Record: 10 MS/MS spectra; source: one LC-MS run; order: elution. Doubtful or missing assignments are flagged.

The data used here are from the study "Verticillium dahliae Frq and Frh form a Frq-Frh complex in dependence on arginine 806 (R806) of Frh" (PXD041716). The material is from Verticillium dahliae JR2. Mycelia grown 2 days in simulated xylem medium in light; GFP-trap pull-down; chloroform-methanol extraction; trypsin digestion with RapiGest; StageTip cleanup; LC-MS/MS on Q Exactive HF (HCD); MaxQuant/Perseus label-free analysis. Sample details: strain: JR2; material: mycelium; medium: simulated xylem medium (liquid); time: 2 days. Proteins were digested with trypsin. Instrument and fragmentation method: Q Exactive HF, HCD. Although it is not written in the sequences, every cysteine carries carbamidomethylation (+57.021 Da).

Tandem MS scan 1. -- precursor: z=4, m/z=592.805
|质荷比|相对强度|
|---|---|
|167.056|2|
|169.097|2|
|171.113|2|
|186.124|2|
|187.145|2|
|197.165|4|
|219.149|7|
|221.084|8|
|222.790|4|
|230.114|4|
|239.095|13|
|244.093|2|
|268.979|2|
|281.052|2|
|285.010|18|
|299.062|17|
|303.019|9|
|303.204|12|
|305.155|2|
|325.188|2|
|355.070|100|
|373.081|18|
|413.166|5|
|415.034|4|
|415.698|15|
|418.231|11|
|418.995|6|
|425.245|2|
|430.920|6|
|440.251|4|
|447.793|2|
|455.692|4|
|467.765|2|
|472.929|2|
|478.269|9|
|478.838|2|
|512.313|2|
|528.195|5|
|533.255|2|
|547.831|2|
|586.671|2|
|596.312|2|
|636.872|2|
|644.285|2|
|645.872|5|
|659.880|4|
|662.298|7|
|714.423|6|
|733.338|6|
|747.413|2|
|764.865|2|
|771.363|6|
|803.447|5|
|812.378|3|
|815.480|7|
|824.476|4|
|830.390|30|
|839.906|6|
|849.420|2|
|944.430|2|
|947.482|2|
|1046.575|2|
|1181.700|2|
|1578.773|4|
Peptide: no confident match

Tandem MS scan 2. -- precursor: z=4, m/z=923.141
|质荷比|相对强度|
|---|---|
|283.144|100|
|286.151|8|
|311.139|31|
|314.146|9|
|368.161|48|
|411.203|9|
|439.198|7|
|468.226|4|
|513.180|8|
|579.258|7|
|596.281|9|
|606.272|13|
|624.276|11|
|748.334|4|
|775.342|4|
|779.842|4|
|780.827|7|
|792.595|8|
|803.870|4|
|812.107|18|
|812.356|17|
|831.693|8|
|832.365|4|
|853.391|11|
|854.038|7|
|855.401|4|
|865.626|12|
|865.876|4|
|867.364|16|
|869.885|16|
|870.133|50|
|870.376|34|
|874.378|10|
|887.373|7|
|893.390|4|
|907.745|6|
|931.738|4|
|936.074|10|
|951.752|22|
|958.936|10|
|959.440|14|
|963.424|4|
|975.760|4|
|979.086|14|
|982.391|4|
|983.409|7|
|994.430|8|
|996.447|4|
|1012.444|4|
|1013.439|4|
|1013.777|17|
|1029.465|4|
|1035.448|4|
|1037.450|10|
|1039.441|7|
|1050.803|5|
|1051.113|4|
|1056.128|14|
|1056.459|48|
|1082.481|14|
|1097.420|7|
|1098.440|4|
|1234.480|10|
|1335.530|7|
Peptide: none found

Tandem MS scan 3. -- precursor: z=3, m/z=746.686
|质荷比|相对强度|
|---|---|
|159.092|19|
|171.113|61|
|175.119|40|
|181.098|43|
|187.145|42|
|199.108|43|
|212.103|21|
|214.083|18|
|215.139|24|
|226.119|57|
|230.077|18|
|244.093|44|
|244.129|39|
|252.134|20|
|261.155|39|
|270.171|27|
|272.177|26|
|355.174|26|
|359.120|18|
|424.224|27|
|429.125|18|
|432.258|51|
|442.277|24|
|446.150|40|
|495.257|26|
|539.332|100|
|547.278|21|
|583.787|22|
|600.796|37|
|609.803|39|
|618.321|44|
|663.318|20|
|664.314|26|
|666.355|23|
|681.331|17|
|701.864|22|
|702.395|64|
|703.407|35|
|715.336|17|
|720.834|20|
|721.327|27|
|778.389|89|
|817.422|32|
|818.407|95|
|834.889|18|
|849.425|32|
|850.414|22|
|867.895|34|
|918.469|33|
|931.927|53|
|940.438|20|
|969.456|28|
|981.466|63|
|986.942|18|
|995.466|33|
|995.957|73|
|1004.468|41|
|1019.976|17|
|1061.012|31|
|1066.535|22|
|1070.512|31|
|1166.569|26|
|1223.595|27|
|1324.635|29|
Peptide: not identified

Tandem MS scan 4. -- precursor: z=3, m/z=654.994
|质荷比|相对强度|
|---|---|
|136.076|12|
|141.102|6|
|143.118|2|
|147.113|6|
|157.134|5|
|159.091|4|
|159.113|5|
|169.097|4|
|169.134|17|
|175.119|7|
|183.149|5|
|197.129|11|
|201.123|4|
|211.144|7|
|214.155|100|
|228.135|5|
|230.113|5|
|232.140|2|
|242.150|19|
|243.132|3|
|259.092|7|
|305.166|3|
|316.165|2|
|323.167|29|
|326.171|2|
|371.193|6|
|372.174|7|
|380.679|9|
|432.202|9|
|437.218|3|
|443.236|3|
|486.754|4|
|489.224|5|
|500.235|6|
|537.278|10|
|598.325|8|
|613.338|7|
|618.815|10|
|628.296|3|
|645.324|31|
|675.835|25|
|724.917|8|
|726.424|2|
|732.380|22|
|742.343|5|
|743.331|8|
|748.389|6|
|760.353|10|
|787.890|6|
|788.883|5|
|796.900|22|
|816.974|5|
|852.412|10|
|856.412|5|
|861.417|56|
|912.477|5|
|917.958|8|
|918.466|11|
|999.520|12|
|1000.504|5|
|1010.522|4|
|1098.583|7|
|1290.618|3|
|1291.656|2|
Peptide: unassigned

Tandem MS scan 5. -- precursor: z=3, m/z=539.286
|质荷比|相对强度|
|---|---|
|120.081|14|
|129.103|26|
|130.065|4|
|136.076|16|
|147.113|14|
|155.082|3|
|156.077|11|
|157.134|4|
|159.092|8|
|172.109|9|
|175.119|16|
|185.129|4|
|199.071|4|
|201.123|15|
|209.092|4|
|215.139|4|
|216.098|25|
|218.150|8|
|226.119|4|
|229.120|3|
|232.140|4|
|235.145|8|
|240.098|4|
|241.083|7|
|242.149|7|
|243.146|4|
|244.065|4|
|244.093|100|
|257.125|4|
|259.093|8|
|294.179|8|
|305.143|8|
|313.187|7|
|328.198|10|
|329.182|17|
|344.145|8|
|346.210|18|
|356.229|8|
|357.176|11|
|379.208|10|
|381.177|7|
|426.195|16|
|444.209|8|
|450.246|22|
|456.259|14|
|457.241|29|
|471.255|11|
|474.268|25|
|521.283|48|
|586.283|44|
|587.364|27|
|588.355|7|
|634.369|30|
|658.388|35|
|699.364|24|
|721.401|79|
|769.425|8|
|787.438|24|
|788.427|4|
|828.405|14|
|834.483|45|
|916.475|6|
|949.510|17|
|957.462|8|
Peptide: unidentified

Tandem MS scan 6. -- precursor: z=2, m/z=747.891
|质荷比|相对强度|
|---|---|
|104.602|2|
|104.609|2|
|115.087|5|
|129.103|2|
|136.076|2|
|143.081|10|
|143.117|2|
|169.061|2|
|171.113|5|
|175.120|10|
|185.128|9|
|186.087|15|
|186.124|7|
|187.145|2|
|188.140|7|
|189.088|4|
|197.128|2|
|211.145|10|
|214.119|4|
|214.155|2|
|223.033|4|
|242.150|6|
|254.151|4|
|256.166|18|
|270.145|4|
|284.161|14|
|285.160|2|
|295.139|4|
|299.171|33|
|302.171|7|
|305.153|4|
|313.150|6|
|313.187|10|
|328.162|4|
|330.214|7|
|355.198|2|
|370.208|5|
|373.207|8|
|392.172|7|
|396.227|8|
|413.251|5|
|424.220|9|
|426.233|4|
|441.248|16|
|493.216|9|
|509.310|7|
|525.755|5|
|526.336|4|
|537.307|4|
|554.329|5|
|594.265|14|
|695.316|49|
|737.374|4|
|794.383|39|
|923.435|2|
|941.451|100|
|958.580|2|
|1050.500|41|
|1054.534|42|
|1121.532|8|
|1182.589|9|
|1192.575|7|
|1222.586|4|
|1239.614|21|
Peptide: no confident match

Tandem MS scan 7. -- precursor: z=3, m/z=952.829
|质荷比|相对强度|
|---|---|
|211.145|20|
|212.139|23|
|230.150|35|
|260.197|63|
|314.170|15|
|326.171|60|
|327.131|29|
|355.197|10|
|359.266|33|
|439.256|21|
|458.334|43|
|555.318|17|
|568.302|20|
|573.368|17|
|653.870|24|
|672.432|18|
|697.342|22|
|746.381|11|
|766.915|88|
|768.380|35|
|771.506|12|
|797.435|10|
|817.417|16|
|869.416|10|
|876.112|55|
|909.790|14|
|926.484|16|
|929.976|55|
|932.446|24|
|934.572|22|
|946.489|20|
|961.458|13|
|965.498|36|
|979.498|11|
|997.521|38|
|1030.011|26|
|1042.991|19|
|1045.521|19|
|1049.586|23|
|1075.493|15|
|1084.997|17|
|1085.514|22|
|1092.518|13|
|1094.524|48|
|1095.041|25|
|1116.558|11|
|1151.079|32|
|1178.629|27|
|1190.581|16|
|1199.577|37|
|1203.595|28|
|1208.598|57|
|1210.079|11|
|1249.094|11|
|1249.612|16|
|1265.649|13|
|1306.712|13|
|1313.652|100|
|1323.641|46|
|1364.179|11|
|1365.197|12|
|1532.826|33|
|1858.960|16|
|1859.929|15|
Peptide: none found

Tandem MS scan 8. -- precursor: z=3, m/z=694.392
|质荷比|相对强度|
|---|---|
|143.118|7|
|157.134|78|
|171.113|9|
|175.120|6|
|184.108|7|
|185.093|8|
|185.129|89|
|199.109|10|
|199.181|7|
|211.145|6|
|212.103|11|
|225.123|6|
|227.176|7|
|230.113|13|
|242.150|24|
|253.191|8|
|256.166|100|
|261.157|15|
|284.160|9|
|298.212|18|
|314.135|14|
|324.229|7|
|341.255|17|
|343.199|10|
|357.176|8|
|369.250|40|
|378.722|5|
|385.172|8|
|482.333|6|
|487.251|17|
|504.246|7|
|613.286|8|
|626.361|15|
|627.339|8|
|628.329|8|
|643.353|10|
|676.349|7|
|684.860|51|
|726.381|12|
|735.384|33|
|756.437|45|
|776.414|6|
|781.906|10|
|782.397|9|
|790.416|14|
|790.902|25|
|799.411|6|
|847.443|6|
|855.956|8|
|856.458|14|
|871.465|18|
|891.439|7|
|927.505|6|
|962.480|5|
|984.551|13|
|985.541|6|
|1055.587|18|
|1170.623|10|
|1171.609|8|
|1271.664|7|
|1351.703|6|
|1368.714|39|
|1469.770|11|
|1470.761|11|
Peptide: no peptide assigned

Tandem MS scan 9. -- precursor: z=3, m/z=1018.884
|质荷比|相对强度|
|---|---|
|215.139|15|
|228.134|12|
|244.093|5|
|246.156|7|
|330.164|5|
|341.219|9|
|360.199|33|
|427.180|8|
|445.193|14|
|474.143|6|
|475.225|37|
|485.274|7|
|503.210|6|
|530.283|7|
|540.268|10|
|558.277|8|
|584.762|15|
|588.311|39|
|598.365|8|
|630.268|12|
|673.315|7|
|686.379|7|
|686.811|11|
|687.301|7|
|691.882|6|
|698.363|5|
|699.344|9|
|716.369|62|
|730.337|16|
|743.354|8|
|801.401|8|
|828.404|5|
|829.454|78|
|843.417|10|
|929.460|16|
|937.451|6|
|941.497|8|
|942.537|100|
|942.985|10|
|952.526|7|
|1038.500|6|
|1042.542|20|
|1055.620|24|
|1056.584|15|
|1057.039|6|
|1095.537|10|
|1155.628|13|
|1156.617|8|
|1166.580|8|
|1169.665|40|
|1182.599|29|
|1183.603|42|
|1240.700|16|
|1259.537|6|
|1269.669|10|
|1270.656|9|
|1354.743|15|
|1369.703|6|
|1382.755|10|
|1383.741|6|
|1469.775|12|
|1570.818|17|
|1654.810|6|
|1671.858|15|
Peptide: no reliable match

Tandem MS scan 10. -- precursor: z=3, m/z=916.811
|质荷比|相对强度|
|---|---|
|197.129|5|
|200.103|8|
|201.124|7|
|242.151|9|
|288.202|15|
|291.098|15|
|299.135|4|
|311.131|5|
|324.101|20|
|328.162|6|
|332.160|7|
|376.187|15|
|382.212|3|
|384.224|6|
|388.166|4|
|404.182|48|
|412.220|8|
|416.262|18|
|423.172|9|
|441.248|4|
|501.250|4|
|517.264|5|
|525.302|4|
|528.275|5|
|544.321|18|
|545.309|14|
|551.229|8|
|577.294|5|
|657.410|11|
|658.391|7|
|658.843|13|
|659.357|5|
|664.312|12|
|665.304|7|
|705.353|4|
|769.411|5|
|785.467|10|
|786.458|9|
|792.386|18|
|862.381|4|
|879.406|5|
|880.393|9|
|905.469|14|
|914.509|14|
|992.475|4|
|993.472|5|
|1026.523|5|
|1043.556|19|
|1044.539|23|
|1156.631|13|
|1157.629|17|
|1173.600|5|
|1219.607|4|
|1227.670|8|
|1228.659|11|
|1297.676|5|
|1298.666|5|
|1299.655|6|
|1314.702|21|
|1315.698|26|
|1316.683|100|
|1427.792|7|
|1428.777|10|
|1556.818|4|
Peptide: no confident match